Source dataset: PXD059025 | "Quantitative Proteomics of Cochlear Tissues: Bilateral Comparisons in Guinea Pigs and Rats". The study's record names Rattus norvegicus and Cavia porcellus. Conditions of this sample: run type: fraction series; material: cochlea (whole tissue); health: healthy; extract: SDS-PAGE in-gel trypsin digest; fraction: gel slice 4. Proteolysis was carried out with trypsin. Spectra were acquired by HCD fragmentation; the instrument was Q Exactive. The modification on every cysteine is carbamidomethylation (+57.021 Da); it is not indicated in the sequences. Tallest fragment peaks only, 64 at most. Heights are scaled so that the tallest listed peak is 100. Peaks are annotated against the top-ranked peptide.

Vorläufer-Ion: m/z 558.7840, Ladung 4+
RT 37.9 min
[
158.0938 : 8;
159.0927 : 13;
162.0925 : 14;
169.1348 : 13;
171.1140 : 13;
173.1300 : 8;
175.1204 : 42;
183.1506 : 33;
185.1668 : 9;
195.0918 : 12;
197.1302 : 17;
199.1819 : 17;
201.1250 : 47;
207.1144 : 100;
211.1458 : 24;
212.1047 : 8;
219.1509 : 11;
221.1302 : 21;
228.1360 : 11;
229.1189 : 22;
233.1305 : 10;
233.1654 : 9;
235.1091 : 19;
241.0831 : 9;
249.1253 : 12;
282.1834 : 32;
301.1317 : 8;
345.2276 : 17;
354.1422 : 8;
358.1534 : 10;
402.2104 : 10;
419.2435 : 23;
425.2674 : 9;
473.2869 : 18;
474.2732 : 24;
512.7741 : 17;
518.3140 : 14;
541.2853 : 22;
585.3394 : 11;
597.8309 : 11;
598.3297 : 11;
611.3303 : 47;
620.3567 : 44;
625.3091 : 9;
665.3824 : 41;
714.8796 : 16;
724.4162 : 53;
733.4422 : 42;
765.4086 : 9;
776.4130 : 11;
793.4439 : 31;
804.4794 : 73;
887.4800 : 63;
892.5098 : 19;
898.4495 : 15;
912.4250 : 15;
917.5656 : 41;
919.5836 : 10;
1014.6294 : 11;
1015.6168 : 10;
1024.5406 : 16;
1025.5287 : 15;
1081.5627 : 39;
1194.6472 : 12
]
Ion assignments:
y1: 175.12
y3: 345.23
y4: 474.27
y5: 611.33
y6: 724.42
y7: 887.48
y8: 1024.54
y8^2+: 512.77
y9: 1081.56
y9^2+: 541.29
y10: 1194.65
y10^2+: 597.83
y12^2+: 714.88
y13^2+: 765.41
b2: 235.11
y1-17: 158.09
a2: 207.11
internal GHY: 358.15
y10^2+ isotope: 598.33
ID: SFQENPTSFLGHYLHEVAR (prob. 0.99)
Molecular formula: C101H146N28O30
Theoretical neutral mass: 2231.0760 Da
Precursor error: +13.8 ppm
Intensity explained: 39%
Backbone bonds with an ion: 12 of 18
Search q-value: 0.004
Protein's organism: Rattus norvegicus
Cleavage: one end was not made by the enzyme
Stretches of unproven order: S1-F2, Q3-P6, S8-F9, V17-A18